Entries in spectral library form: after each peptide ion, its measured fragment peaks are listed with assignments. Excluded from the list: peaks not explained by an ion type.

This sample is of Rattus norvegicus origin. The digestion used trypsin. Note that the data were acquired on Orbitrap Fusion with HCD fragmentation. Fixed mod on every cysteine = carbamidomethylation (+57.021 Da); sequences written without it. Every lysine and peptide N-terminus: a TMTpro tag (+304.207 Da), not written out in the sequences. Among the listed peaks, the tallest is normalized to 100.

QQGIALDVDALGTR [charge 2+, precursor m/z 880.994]
-----
158.092 → 9 = y1-NH3+
175.119 → 12 = y1+
187.108 → 2 = internal DV-CO
215.103 → 4 = internal DV
286.139 → 3 = internal VDA
300.155 → 5 = internal ALD
305.214 → 14 = whole tag
316.161 → 8 = y3-NH3+
333.188 → 5 = y3+
405.278 → 8 = a1+
429.245 → 3 = y4-NH3+
433.273 → 21 = b1+
446.272 → 3 = y4+
499.298 → 2 = y5-H2O+
517.309 → 100 = y5+
561.331 → 10 = b2+
618.353 → 15 = b3+
632.336 → 5 = y6+
703.443 → 7 = a4+
731.403 → 46 = y7+
731.437 → 12 = b4+
802.473 → 8 = b5+
846.431 → 4 = y8+
915.558 → 4 = b6+
959.514 → 4 = y9+
1030.551 → 6 = y10+
1200.654 → 5 = y12+
1311.688 → 3 = y13-NH3+
1312.690 → 3 = y13-NH3+ isotope
1328.715 → 3 = y13+
-----
How sure: 0.99

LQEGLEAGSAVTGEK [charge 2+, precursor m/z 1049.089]
-----
305.214 → 62 = whole tag
315.130 → 4 = internal QEG
390.303 → 52 = a1+
418.298 → 100 = b1+
451.320 → 77 = y1+
518.363 → 11 = a2+
546.357 → 60 = b2+
562.352 → 6 = y2-H2O+
580.362 → 18 = y2+
637.384 → 57 = y3+
647.403 → 12 = a3+
675.400 → 49 = b3+
720.419 → 5 = y4-H2O+
732.421 → 53 = b4+
738.432 → 78 = y4+
817.509 → 27 = a5+
837.500 → 20 = y5+
845.506 → 39 = b5+
908.536 → 12 = y6+
946.551 → 6 = a6+
974.547 → 56 = b6+
995.567 → 10 = y7+
1045.585 → 29 = b7+
1052.591 → 29 = y8+
1102.605 → 15 = b8+
1123.628 → 23 = y9+
1161.646 → 4 = a9+
1171.623 → 10 = b9-H2O+
1189.638 → 15 = b9+
1242.663 → 14 = b10-H2O+
1252.669 → 10 = y10+
1260.674 → 9 = b10+
1359.742 → 13 = b11+
1422.771 → 10 = y12+
1460.793 → 4 = b12+
1646.850 → 6 = b14+
-----
How sure: 0.99